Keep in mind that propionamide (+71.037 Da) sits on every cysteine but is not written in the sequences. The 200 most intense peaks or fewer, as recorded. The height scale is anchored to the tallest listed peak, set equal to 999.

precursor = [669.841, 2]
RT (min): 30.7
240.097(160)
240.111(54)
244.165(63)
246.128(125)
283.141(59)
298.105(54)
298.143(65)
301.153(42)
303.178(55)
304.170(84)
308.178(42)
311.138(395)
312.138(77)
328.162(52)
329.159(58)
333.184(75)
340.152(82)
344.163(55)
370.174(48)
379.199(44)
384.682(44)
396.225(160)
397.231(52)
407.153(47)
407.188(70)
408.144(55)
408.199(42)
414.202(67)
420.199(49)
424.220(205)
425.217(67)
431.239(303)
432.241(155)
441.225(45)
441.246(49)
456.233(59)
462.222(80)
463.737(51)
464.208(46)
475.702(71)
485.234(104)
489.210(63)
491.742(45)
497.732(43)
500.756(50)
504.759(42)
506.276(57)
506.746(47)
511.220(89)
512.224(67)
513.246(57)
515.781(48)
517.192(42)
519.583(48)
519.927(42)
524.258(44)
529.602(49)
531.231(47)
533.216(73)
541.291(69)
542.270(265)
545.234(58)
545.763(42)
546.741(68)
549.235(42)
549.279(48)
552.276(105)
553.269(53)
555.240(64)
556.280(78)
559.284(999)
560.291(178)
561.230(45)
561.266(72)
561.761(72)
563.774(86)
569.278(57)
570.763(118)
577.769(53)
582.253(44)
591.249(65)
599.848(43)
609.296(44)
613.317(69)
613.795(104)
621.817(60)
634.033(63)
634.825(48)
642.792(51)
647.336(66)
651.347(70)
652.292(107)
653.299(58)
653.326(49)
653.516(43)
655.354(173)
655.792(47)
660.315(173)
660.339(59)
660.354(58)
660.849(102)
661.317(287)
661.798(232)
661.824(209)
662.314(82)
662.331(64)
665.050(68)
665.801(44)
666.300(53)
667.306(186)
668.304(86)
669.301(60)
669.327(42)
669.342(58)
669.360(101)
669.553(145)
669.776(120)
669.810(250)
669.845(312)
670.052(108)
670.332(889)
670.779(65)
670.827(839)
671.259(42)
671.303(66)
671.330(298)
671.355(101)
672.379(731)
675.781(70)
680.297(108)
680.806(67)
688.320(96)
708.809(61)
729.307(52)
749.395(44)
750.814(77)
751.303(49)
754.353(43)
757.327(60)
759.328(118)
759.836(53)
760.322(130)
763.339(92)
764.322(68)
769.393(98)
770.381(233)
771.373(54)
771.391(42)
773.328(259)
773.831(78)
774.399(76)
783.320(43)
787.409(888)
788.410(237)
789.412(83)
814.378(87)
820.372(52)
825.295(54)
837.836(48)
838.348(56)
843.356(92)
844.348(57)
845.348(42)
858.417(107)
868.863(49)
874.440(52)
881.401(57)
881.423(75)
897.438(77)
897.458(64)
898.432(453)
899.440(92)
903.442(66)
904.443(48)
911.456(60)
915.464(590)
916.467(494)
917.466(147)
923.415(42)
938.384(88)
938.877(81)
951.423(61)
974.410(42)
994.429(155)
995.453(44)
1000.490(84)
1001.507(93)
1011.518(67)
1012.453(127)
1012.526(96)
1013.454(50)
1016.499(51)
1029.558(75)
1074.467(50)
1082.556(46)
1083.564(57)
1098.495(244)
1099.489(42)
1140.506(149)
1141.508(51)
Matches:
  (pyro)-EQALQDLQQQR	likely
Identified fragments: {"303.178": "y2", "431.239": "y3", "559.284": "y4", "672.379": "y5", "787.409": "y6", "915.464": "y7", "240.097": "b2", "311.138": "b3", "424.220": "b4", "552.276": "b5", "667.306": "b6", "414.202": "y3-NH3", "542.270": "y4-NH3", "655.354": "y5-NH3", "769.393": "y6-H2O", "770.381": "y6-NH3", "897.458": "y7-H2O", "898.432": "y7-NH3", "1011.518": "y8-NH3", "1082.556": "y9-NH3", "541.291": "y9-H2O++", "407.188": "b4-NH3", "283.141": "a3", "396.225": "a4", "660.849": "prec-H2O++", "661.317": "prec-NH3++", "669.845": "prec++", "441.246": "internal QALQ", "485.234": "internal QDLQ", "397.231": "a4 isotope", "432.241": "y3 isotope", "560.291": "y4 isotope", "661.824": "prec-NH3++ isotope", "662.331": "prec-NH3++ 2nd isotope", "668.304": "b6 isotope", "771.391": "y6-NH3 isotope", "788.410": "y6 isotope", "789.412": "y6 2nd isotope", "899.440": "y7-NH3 isotope", "916.467": "y7 isotope", "917.466": "y7 2nd isotope", "1083.564": "y9-NH3 isotope"}

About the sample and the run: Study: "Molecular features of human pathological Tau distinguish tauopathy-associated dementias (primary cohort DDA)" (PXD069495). Sample origin: Homo sapiens. The sample: material: cerebral cortex; clinical group: chronic traumatic encephalopathy; extract: sarkosyl-insoluble fraction. The peptides result from digestion with trypsin. Instrument used: timsTOF Pro.